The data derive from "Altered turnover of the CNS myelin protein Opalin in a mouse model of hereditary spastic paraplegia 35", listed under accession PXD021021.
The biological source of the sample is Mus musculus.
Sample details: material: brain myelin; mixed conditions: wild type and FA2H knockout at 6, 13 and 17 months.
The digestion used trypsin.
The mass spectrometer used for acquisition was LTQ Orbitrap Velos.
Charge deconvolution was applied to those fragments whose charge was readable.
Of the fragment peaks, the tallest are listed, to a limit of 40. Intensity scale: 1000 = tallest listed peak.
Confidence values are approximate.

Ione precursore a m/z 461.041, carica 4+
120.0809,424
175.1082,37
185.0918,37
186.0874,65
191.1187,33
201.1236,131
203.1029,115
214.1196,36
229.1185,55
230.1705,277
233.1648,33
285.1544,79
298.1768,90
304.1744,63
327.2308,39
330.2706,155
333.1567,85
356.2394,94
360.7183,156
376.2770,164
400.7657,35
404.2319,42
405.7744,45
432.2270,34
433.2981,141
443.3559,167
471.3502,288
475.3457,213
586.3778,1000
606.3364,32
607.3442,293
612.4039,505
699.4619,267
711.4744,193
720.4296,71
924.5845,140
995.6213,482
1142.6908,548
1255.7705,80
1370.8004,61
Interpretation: K(+229.16)LDLFANVVHVK(+229.16), 0.90; (+229.16)-KLDLFANVVHVK(+229.16), 0.05
PTMs: a TMT 6/10/11-plex tag on K1 and a TMT 6/10/11-plex tag on K12; Calculated monoisotopic mass: 1840.1340 Da; Explained intensity: 82%; Cleavages seen: 10 of 11; Protein's organism: Mus musculus; Precursor neutral mass: 1840.135 Da
Explained peaks (first sequence): 586.38 [b3], 1142.69 [y8], 612.40 [y3], 995.62 [y7], 120.08 [immonium F], 471.35 [b2], 230.17 [intact tag], 699.46 [b4], 475.35 [y2], 711.47 [y4], 443.36 [a2], 376.28 [y1], 330.27 [a1], 924.58 [y6], 201.12 [internal-LD-CO], 356.24 [y4++], 333.16 [internal-FAN], 1255.77 [y9], 285.15 [internal-ANV], 186.09 [internal-AN], 1370.80 [y10], 229.12 [internal-LD], 405.77 [y5++], 214.12 [internal-NV], 432.23 [internal-FANV]